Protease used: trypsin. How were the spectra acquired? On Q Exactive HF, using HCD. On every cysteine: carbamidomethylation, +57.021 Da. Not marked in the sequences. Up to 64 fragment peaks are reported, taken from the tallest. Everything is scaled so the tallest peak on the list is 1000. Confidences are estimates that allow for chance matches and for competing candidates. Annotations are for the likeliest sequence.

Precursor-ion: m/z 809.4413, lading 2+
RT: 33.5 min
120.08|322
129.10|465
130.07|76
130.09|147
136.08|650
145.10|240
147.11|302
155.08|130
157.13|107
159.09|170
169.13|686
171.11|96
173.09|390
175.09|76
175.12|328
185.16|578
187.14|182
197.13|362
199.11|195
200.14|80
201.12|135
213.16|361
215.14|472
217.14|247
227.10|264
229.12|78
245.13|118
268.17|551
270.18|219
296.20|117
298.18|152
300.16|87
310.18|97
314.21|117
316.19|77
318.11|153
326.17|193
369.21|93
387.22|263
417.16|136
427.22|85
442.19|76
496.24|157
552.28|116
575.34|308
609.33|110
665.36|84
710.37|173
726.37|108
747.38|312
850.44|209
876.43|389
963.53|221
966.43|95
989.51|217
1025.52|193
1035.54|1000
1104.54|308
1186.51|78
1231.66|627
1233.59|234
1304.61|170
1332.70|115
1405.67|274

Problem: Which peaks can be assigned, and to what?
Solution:
129.10	y1-H2O
130.09	y1-NH3
136.08	immonium Y
145.10	a2
147.11	y1
155.08	b2-H2O
173.09	b2
268.17	b3-H2O
296.20	int(VTL-H2O)
298.18	int(TPV)
300.16	int(LGE)
310.18	y2
314.21	int(VTL)
326.17	int(VPE)
387.22	b4
427.22	int(PEVT)
496.24	y4
609.33	y5
710.37	y6
1035.54	y9
1231.66	y11
1332.70	y12

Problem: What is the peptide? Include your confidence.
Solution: ATITPVPEVTLGEYK
Est. probability: 99%

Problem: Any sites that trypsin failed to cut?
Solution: Count: 0.

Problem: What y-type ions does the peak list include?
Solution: y1, y2, y4, y5, y6, y9, y11 and y12.

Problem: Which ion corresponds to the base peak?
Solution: The ion at m/z 1035.54 is y9, corresponding to the last 9 residues (PEVTLGEYK), charge 1+.

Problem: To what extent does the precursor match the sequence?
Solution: m/z (calc) = 809.4403; error = +1.2 ppm.